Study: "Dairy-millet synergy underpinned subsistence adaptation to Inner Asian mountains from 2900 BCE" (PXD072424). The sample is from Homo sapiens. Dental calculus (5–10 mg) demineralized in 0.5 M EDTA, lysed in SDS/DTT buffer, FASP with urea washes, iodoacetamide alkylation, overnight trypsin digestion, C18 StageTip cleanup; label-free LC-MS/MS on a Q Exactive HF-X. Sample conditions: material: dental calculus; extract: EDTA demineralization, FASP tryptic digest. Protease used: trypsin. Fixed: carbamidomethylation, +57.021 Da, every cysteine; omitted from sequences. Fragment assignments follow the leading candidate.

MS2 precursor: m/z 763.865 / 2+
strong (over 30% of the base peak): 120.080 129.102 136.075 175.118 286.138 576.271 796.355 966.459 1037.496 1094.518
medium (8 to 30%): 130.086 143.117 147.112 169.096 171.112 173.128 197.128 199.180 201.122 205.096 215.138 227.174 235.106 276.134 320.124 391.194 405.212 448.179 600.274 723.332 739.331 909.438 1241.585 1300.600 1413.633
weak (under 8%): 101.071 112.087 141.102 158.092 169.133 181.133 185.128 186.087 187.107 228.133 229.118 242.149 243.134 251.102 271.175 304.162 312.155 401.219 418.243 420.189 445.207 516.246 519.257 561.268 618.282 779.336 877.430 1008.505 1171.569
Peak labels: [(796.355, "y10+"), (129.102, "y1-H2O+"), (136.075, "imm(Y)"), (909.438, "y11+"), (147.112, "y1+"), (739.331, "y9+"), (130.086, "y1-NH3+"), (600.274, "b8-H2O+"), (228.133, "int(IGG)"), (618.282, "b8+"), (779.336, "y10-NH3+"), (187.107, "y2-NH3+")]
Candidate sequences: {"GGSKGGSSIGGGYGSGGGK": "60%"}